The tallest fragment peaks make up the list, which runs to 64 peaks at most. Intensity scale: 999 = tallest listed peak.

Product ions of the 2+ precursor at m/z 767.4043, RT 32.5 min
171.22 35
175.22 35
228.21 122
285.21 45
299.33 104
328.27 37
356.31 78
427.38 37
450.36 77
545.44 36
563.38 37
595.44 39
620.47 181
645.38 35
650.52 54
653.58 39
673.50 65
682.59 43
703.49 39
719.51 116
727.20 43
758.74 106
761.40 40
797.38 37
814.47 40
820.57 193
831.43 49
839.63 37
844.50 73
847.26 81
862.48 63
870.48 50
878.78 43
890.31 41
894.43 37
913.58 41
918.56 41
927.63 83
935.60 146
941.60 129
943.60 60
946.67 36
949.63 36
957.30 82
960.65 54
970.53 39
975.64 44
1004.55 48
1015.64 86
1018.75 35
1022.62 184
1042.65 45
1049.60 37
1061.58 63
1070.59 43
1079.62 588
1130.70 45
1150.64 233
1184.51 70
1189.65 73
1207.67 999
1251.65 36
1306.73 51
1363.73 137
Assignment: VAGVGAGSDTVGLFQR
Estimated probability: 99%
Molecular formula: C66H108N20O22
Calculated monoisotopic mass: 1532.7947 Da
Error: -0.4 ppm
Explained intensity: 68%
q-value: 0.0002
Measured neutral mass: 1532.794 Da
Order taken from the database: V1-A2, F14-Q15
Peak identities: 171.22 [b2], 175.22 [y1], 228.21 [b3], 285.21 [y2-H2O], 299.33 [a4], 356.31 [a5], 427.38 [a6], 450.36 [y3], 545.44 [y4-H2O], 563.38 [y4], 620.47 [y5], 682.59 [y14++], 719.51 [y6], 758.74 [precursor-H2O++], 797.38 [b10-H2O], 820.57 [y7], 918.56 [y8-NH3], 935.60 [y8], 943.60 [a12], 1004.55 [y9-H2O], 1022.62 [y9], 1061.58 [y10-H2O], 1079.62 [y10], 1150.64 [y11], 1189.65 [y12-H2O], 1207.67 [y12], 1306.73 [y13], 1363.73 [y14]

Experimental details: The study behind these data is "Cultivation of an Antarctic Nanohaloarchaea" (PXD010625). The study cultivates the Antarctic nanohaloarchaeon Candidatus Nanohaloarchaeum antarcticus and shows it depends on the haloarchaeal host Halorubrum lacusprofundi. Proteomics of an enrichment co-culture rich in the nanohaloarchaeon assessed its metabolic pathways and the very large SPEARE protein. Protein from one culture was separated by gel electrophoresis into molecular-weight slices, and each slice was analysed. The sample: run type: fraction series; organism: Candidatus Nanohaloarchaeum antarcticus with Halorubrum lacusprofundi (enrichment co-culture); material: cells (whole cell protein extract); extract: SDS-PAGE gel slice, in-gel trypsin digest; fraction: gel slice below 52 kDa. Cleaved with trypsin. MS used: Orbitrap Fusion Lumos. MS2 resolution: low (0.5 m/z tolerance).